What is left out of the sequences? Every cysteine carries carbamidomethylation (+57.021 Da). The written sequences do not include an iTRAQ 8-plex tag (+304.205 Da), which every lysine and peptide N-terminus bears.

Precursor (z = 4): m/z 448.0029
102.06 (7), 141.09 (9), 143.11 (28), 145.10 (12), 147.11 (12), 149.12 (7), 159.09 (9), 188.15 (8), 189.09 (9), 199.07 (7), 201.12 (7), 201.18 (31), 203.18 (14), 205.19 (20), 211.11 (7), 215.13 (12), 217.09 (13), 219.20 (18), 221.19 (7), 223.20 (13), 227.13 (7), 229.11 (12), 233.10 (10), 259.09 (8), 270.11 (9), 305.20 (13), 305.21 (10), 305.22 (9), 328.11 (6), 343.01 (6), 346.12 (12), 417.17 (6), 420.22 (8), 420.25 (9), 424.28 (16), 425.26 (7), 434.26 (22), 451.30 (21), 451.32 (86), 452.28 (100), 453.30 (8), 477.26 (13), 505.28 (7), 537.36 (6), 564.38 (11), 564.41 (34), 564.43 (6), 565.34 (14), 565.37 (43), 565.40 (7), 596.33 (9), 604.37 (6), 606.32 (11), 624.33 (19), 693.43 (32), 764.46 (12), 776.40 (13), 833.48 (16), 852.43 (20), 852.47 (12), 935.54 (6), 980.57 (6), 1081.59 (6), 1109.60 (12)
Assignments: y1 +K = 451.32, y2 +L = 564.41, b1 +D = 420.25, b2 +G = 477.26, b3 +F = 624.33, b5 +ID = 852.43, b3-H2O = 606.32, a3 = 596.33, Imm-E = 102.06
Top candidate: DGFIDLMELK
Assignment confidence: confident, 99%
Runners-up: none found
PTMs: only the fixed ones | Calculated mass: 1787.9953 Da | Mass error: -7.1 ppm | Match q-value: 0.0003 | Measured neutral mass: 1787.982 Da | Order not shown by the fragments: I4-D5, L6-E8

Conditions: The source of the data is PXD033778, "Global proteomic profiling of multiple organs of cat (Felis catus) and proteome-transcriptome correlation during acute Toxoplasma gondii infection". Sampled organism(s): Felis catus. Experimental condition: time: 7 days post-infection. Digest: trypsin. Run on TripleTOF 5600.